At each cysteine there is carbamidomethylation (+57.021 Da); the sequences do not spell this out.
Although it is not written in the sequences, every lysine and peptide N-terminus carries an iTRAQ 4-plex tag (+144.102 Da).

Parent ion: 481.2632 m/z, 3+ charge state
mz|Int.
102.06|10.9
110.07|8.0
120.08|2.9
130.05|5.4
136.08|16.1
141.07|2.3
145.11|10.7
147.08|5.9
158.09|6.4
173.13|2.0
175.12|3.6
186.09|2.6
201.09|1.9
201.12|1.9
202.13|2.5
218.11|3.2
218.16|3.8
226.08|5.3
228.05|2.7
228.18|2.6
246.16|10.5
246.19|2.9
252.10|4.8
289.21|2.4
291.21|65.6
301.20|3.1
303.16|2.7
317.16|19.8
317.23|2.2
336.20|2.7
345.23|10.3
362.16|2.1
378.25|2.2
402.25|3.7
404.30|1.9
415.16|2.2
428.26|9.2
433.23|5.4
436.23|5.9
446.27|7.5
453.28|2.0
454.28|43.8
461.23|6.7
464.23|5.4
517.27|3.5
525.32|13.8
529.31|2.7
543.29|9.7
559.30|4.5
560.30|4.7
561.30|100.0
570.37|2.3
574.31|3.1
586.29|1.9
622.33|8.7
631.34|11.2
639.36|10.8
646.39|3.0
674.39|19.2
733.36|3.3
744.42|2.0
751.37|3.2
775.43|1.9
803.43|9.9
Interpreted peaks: 291.21 y1; 454.28 y2; 525.32 y3; 639.36 y4; 246.16 b1; 345.23 b2; 446.27 b3; 561.30 b4; 674.39 b5; 803.43 b6; 622.33 y4-NH3; 751.37 y5-NH3; 428.26 b3-H2O; 543.29 b4-H2O; 218.16 a1; 317.23 a2; 646.39 a5; 775.43 a6; 158.09 int(NA-CO); 173.13 int(VT-CO); 186.09 int(NA); 201.12 int(VT); 102.06 imm E; 136.08 imm Y; 145.11 intact tag
What it could be:
1. TVTDLENAYK [0.99]
PTMs: only the fixed ones
Monoisotopic mass: 1440.7704 Da
Precursor mass error: -1.8 ppm
Cleavages seen: 9 of 9
From protein: Beta-hexosaminidase subunit beta (Hexb, P20060)
Residues: 497-506
Species: Mus musculus
Neutral mass: 1440.768 Da
Residues the ladder does not order: none

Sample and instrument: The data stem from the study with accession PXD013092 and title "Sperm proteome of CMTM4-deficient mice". Taxonomy: Mus musculus. Sample conditions: material: sperm; itraq mix: Cmtm4 knockout and wild type. Proteins were digested with trypsin. Mass spectrometer: Q Exactive.